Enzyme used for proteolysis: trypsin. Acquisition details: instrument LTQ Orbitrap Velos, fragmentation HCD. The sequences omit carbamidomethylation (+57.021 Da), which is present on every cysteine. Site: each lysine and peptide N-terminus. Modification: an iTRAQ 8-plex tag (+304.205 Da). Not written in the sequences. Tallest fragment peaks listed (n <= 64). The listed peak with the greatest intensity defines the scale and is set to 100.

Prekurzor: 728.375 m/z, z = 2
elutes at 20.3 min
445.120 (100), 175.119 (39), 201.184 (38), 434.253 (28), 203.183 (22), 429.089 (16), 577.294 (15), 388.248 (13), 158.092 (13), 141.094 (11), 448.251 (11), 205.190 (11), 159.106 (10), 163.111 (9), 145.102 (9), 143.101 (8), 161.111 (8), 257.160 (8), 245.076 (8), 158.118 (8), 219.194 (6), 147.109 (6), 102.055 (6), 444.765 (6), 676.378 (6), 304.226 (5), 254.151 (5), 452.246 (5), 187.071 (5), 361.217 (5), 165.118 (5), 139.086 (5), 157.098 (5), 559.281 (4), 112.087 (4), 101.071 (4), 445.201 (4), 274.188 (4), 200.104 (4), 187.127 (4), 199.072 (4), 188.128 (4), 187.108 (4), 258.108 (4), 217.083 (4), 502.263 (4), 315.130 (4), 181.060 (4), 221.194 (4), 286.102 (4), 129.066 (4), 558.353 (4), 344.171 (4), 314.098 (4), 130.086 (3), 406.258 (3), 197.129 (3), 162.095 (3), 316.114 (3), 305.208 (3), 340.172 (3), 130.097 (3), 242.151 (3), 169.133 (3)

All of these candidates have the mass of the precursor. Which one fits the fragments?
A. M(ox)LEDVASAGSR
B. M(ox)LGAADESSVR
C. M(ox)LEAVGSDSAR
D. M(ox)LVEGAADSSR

B, peptide M(ox)LGAADESSVR.

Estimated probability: 0.99
Annotation: 102.055: imm E | 112.087: imm R-NH3 | 158.092: y1-NH3 | 175.119: y1 | 257.160: y2-NH3 | 274.188: y2 | 305.208: tag ion | 361.217: y3 | 448.251: y4 | 452.246: b1 | 558.353: b3-CH4SO | 559.281: y5-H2O | 577.294: y5